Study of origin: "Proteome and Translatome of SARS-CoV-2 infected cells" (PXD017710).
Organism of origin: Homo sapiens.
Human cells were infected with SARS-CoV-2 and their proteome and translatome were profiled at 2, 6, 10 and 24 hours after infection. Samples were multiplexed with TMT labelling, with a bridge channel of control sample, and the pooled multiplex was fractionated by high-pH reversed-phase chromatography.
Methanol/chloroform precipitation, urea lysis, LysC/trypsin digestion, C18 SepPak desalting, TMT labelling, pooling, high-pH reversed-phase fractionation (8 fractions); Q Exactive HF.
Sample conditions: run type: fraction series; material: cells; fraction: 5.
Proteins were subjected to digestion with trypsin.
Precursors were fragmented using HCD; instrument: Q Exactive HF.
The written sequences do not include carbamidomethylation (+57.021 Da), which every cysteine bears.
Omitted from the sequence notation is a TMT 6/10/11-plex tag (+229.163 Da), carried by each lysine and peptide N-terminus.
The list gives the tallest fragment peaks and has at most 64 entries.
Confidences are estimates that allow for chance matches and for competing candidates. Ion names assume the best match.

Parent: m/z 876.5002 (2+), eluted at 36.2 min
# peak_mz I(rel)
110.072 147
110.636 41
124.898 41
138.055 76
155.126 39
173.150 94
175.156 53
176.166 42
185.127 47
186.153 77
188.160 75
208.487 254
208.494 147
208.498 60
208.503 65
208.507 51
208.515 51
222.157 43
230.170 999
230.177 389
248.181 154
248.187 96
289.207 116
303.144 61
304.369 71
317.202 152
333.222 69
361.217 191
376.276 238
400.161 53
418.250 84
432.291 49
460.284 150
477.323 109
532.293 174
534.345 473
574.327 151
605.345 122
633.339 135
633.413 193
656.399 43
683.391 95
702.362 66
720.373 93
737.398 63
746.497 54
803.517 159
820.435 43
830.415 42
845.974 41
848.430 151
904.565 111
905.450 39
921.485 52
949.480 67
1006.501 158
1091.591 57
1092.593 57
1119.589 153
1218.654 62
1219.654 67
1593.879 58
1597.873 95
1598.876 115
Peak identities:
376.28,y1 +K
477.32,y2 +T
534.35,y3 +G
633.41,y4 +V
746.50,y5 +L
803.52,y6 +G
904.57,y7 +T
317.20,b1 +S
418.25,b2 +T
532.29,b3 +N
633.34,b4 +T
720.37,b5 +S
848.43,b6 +Q
949.48,b7 +T
1006.50,b8 +G
1119.59,b9 +L
1218.65,b10 +V
702.36,b5-H2O
830.42,b6-H2O
289.21,a1
605.35,a4
820.44,a6
921.49,a7
1091.59,a9
230.17,whole tag
1092.59,a9 iso1
1219.65,b10 iso1
Putative IDs: {"STNTSQTGLVGTK": "99%"}
Mods: only the fixed ones; Elemental formula: C68[13C]8H132N18[15N]2O26; Error: +1.6 ppm; Bonds covered: 12 of 12; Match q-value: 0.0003; Organism: Homo sapiens; Stretches of unproven order: none